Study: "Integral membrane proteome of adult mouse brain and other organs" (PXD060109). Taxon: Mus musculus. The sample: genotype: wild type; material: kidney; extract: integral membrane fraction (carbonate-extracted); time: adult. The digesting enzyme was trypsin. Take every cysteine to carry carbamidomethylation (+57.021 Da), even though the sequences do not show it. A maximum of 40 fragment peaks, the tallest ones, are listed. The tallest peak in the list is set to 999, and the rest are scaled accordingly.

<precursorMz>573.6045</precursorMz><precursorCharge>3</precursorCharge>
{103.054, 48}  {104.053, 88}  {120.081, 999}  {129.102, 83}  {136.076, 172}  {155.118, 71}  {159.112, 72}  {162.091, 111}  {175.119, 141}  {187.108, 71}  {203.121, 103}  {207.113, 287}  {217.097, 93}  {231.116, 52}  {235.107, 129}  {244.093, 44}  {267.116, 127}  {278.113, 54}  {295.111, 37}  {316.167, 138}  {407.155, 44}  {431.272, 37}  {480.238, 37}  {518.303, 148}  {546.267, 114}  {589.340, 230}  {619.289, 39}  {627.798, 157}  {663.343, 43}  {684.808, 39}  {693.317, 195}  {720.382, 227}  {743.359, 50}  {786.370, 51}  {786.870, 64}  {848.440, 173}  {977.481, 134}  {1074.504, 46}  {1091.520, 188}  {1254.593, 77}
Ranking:
#1 FSVMYNEQMASQKR	99%
Modifications: none
Chemical formula: C73H115N21O23S2
Mass error: +0.0 ppm
Intensity explained: 92%
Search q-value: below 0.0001
Species: Mus musculus
Measured neutral mass: 1717.792 Da
Order not fixed by the main ion series: Q12-K13
Peak identities:
104.053 → M immonium
120.081 → F immonium
136.076 → Y immonium
159.112 → int. SV-CO
175.119 → y1
187.108 → int. SV
203.121 → int. VM-CO
207.113 → a2
217.097 → b2-H2O
231.116 → int. VM
235.107 → b2
244.093 → int. NE
267.116 → int. MY-CO
278.113 → int. YN
295.111 → int. MY
316.167 → b3-H2O
407.155 → int. YNE
431.272 → y3
480.238 → y8-H2O++
518.303 → y4
546.267 → y9++
589.340 → y5
619.289 → y10-NH3++
627.798 → y10++
684.808 → y11-NH3++
693.317 → y11++
720.382 → y6
786.370 → y13++
786.870 → y13++ isotope
848.440 → y7
977.481 → y8
1074.504 → y9-NH3
1091.520 → y9
1254.593 → y10